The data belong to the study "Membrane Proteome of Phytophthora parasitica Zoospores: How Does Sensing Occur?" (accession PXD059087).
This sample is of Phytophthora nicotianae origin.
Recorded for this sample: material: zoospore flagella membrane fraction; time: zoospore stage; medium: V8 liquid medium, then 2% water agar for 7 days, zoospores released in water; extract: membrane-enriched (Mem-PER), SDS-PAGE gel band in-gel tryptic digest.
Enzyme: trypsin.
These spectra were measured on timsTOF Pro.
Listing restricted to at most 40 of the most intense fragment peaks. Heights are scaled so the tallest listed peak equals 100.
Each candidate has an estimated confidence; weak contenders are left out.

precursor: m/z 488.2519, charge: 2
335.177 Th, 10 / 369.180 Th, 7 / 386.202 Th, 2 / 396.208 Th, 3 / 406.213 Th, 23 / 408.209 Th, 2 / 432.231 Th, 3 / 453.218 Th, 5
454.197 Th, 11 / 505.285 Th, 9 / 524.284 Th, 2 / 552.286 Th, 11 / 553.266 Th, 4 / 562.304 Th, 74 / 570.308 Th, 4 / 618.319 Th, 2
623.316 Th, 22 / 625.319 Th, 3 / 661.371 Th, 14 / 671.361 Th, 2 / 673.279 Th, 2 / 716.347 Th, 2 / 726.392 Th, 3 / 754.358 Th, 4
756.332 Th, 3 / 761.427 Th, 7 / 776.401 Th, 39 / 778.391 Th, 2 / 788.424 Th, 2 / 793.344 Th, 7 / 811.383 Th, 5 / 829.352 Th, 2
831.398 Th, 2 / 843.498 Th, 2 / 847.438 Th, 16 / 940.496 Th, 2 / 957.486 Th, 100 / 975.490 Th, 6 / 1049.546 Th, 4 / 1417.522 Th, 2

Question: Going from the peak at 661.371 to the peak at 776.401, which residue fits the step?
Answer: Difference 115.030, in line with aspartate (D) (residue mass 115.027).

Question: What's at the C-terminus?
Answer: K = lysine.

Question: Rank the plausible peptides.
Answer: QADVGVAMGK, 0.99

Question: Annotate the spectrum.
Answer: 335.18 [y3] | 406.21 [y4] | 454.20 [b5-NH3] | 505.29 [y5] | 552.29 [b6-H2O] | 553.27 [b6-NH3] | 562.30 [y6] | 623.32 [b7-H2O] | 661.37 [y7] | 754.36 [b8-H2O] | 776.40 [y8] | 811.38 [b9-H2O] | 847.44 [y9]

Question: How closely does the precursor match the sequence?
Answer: +3.8 ppm, based on a calculated m/z of 488.2500.